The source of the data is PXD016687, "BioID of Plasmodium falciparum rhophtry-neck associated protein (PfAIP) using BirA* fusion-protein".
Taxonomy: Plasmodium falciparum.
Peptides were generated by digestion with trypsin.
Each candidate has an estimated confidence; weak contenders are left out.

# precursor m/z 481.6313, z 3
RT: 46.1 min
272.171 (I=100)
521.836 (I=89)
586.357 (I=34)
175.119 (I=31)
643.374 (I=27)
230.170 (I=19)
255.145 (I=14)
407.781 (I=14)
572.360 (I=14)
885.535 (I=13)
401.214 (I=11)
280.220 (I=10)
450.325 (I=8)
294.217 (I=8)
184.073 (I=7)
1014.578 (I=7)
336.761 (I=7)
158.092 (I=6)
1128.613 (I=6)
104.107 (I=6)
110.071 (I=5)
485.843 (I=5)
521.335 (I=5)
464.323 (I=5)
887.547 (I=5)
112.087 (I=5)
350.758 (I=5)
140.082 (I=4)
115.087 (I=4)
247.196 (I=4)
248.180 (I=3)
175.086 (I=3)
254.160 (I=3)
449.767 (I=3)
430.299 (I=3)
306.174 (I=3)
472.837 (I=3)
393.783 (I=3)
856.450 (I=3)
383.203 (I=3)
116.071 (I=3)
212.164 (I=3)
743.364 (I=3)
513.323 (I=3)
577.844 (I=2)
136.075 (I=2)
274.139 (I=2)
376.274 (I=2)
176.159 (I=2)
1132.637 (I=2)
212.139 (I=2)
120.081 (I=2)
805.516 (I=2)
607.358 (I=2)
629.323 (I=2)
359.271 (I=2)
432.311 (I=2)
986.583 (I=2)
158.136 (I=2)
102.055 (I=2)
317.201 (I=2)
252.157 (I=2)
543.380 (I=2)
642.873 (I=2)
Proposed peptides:
- [TMT6plex]-K[TMT6plex]INLDEPR (0.99)
Elemental formula: C58[13C]8H113N15[15N]2O18 | Monoisotopic mass: 1441.8659 Da | Matched intensity: 65% | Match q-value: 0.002 | Protein: Serine/threonine protein phosphatase UIS2, putative (PF3D7_1464600, Q8IKJ1) | Protein positions: 229-236 | Taxon: Plasmodium falciparum
Peak identities: [(102.055, "imm E"), (112.087, "imm R-NH3"), (158.092, "y1-NH3"), (175.119, "y1"), (230.170, "whole tag"), (254.160, "y2-H2O"), (255.145, "y2-NH3"), (272.171, "y2"), (294.217, "b1++"), (350.758, "b2++"), (383.203, "y3-H2O"), (401.214, "y3"), (407.781, "b3++"), (464.323, "b4++"), (513.323, "b5-NH3++"), (521.836, "b5++"), (577.844, "b6-NH3++"), (586.357, "b6++"), (629.323, "y5"), (743.364, "y6"), (856.450, "y7")]